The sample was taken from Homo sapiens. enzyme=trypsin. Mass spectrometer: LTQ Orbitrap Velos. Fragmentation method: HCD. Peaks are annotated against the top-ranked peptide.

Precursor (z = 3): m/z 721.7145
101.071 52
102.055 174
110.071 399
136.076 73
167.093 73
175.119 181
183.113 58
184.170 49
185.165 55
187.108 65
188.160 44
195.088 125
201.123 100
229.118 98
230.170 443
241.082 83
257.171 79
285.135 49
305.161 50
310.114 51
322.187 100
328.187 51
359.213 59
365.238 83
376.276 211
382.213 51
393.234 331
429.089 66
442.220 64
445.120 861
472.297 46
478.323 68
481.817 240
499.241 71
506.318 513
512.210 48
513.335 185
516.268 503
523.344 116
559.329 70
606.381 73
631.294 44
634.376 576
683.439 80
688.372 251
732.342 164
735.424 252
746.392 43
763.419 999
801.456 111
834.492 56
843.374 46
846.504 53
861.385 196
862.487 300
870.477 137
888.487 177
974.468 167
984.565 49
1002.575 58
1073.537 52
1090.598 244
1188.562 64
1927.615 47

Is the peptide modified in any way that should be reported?
Yes (a TMT 6/10/11-plex tag on the N-terminus).

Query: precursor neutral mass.
Taking the proton mass 1.00728 off the m/z and then multiplying by 3 gives 2162.122 Da.

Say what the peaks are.
- imm Q, 101.071
- imm E, 102.055
- imm H, 110.071
- imm Y, 136.076
- int GH-CO, 167.093
- y1, 175.119
- int GH, 195.088
- int EV-CO, 201.123
- int EV, 229.118
- whole tag, 230.170
- int HF, 285.135
- y2-NH3, 305.161
- int DGH, 310.114
- y2, 322.187
- int VID, 328.187
- a1, 365.238
- b1, 393.234
- y3-NH3, 442.220
- a2, 478.323
- y4-NH3, 499.241
- b2, 506.318
- y4, 516.268
- a3, 606.381
- y5, 631.294
- b3, 634.376
- y6, 732.342
- a4, 735.424
- b4-NH3, 746.392
- b4, 763.419
- a5, 834.492
- y7-H2O, 843.374
- y7, 861.385
- b5, 862.487
- y8, 974.468
- y9, 1073.537
- b7, 1090.598
- y10, 1188.562

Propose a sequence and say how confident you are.
(tmt)-YLQEVIDVLETDGHFR - 0.99

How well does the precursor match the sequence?
+0.3 ppm, based on a calculated m/z of 721.7143.

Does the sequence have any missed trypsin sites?
None.